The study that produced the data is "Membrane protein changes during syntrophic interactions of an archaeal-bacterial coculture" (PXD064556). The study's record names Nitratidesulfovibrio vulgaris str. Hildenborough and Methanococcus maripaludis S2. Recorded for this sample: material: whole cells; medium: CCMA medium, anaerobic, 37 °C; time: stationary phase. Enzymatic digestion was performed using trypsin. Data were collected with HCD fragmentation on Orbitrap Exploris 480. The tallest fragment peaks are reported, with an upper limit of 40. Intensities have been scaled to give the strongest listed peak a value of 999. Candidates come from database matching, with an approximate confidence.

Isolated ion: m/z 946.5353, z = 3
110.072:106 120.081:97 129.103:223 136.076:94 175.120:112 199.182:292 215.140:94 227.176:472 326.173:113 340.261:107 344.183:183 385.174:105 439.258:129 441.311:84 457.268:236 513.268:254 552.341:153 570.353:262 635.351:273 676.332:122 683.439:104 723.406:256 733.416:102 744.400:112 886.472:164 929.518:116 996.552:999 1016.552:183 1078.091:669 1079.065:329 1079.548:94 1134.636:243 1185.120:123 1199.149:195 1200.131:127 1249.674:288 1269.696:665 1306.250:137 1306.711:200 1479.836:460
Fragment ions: y1 +R = 175.120, y9 = 929.518, y10 +S = 1016.552, y13 +PGV = 1269.696, y13++ = 635.351, y15 +PI = 1479.836, y20++ = 996.552, y21++ +Y = 1078.091, y22++ +I = 1134.636, y23++ +E = 1199.149, y24++ +T = 1249.674, b2 +LL = 227.176, b3 +L = 340.261, b4 +T = 441.311, b5 +E = 570.353, b6 +I = 683.439, b5-H2O = 552.341, a2 = 199.182, int(LT) = 215.140, int(LTE-H2O) = 326.173, int(LTE) = 344.183, int(PASE) = 385.174, int(LLTE) = 457.268, int(PASEK) = 513.268, imm. Y = 136.076
Best hit: LLLTEIYPASEKPIPGVSGQSLAQGIR
Reliability: 90%
Modified residues: none
Calculated monoisotopic mass: 2836.5698 Da
Share of listed intensity explained: 74%
Backbone bonds with an ion: 11 of 26
Protein: UDP-N-acetylmuramate--L-alanine ligase (murC, P61678)
Location: 379-405
Organism: Nitratidesulfovibrio vulgaris